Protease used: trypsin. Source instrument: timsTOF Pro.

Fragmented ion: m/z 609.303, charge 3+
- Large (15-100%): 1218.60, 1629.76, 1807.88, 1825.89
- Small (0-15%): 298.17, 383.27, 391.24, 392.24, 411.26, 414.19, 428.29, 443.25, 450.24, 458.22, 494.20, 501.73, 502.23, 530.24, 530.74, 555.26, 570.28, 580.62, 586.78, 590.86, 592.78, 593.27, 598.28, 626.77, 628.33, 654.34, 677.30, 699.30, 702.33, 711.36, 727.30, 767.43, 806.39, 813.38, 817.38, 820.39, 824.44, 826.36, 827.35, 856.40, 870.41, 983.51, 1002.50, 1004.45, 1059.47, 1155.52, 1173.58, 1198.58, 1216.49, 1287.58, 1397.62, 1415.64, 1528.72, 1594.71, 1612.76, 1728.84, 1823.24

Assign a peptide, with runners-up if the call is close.
* PVTLQDLGWNDHFQR (confidence 99%)

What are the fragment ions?
298.17 b3, 383.27 a4, 411.26 b4, 414.19 internal-QDLG, 450.24 y3, 458.22 internal-TLQD, 501.73 y7²⁺, 502.23 y7²⁺+i, 530.24 y8²⁺, 570.28 y4-NH3, 586.78 y9²⁺, 654.34 b6, 702.33 y5, 767.43 b7, 806.39 y13-H2O²⁺, 817.38 b14-H2O²⁺, 824.44 b8, 856.40 y14-NH3²⁺, 1059.47 y8, 1155.52 y9-NH3, 1287.58 y10, 1397.62 y11-H2O, 1415.64 y11, 1528.72 y12, 1612.76 y13-NH3, 1629.76 y13, 1728.84 y14, 1825.89 p

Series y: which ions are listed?
y3, y5, y7, y8, y9, y10, y11, y12, y13 and y14.